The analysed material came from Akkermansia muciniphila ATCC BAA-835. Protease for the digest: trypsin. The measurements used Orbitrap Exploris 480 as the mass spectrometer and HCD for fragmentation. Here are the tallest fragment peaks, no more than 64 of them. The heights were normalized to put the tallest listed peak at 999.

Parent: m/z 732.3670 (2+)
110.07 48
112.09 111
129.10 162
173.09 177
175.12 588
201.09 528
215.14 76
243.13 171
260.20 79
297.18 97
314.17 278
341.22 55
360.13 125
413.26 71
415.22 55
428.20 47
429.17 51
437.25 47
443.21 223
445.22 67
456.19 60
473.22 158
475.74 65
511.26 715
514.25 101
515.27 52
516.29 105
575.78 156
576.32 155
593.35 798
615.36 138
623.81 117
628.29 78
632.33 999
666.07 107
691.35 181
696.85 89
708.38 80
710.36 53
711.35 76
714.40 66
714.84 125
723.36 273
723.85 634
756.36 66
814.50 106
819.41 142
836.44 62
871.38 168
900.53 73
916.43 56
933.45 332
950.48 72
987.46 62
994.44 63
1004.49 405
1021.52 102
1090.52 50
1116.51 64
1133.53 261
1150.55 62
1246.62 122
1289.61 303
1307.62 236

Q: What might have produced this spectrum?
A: AELEANQDYVRR
Reliability: firm
Other contenders: -

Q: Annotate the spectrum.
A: 175.12 -> y1, 593.35 -> y4, 708.38 -> y5, 836.44 -> y6, 950.48 -> y7, 475.74 -> y7++, 1021.52 -> y8, 511.26 -> y8++, 1150.55 -> y9, 575.78 -> y9++, 632.33 -> y10++, 696.85 -> y11++, 201.09 -> b2, 314.17 -> b3, 443.21 -> b4, 514.25 -> b5, 628.29 -> b6, 756.36 -> b7, 871.38 -> b8, 1289.61 -> b11, 413.26 -> y3-NH3, 576.32 -> y4-NH3, 691.35 -> y5-NH3, 819.41 -> y6-NH3, 933.45 -> y7-NH3, 1004.49 -> y8-NH3, 1246.62 -> y10-NH3, 623.81 -> y10-NH3++, 173.09 -> a2, 415.22 -> a4, 723.36 -> precursor-H2O++, 723.85 -> precursor-NH3++, 215.14 -> internal EL-CO, 243.13 -> internal EL, 429.17 -> internal ANQD, 112.09 -> Imm-R-NH3

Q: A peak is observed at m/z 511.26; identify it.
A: m/z 511.26 is identified as y8++, representing the last 8 residues (ANQDYVRR), charge 2+.